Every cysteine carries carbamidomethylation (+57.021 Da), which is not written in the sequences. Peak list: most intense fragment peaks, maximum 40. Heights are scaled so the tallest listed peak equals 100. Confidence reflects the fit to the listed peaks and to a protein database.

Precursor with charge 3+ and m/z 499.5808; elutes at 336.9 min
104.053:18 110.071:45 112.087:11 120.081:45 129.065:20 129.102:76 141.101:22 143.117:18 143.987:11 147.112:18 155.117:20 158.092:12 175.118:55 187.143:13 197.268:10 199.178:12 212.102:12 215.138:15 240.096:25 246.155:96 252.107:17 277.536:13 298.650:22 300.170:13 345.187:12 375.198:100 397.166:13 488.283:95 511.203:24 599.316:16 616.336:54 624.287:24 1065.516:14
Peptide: MQHNLEQQIEAR
Posterior probability: 99%
Next best: none in contention
PTMs: none
Elemental formula: C61H101N21O21S
Calculated monoisotopic mass: 1495.7202 Da
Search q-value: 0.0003
Protein: SH3 domain-containing protein (TRIADDRAFT_59818, B3S6I6)
Location: 2244-2255
Neutral mass: 1495.721 Da
Peaks accounted for: 104.053 imm M, 110.071 imm H, 112.087 imm R-NH3, 158.092 y(1)-NH3+, 175.118 y(1)+, 246.155 y(2)+, 252.107 internal HN, 375.198 y(3)+, 397.166 b(3)+, 488.283 y(4)+, 511.203 b(4)+, 599.316 y(5)-NH3+, 616.336 y(5)+, 624.287 b(5)+

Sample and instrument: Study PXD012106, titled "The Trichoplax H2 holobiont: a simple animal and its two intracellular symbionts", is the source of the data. Origin (species): Trichoplax sp. H2. The sample: material: whole animals. Digestion of the proteins employed trypsin. Mass spectrometer: Q Exactive. Fragmentation method: HCD.